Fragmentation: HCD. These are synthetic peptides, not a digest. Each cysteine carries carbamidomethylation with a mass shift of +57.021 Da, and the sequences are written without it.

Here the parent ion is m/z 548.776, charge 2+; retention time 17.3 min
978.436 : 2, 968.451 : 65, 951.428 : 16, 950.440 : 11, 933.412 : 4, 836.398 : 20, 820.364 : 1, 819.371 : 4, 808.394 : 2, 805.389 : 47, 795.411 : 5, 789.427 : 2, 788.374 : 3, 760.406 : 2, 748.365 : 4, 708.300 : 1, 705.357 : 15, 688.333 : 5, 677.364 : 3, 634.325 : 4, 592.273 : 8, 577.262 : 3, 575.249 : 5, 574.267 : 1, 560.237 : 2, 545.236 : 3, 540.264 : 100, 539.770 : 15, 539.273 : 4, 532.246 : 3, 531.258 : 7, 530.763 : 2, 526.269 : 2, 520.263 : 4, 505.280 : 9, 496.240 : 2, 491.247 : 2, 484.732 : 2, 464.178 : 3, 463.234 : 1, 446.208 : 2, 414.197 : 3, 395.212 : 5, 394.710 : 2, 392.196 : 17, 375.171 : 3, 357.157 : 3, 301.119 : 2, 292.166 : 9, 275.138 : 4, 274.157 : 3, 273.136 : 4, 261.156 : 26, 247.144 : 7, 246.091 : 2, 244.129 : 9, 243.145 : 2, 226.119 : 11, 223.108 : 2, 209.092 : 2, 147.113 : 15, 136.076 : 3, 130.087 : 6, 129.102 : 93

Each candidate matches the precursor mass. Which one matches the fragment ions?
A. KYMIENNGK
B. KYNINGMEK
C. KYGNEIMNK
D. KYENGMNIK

Chosen: C (KYGNEIMNK).

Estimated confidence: 99%
Ion assignments: y1-H2O at 129.102; y1-NH3 at 130.087; imm Y at 136.076; y1 at 147.113; y2-H2O at 243.145; y2-NH3 at 244.129; internal-MN at 246.091; y2 at 261.156; b2-H2O at 274.157; b2-NH3 at 275.138; b2 at 292.166; y3-NH3 at 375.171; y3 at 392.196; internal-GNEI at 414.197; b4-NH3 at 446.208; b4 at 463.234; internal-YGNE at 464.178; y8²⁺ at 484.732; y4 at 505.280; p-H2O²⁺ at 539.770; p-NH3²⁺ at 540.264; b5-H2O at 574.267; b5-NH3 at 575.249; b5 at 592.273; y5 at 634.325; a6 at 677.364; b6-NH3 at 688.333; b6 at 705.357; y6 at 748.365; y7 at 805.389; b7-NH3 at 819.371; b7 at 836.398; b8-NH3 at 933.412; b8 at 950.440; y8-NH3 at 951.428; y8 at 968.451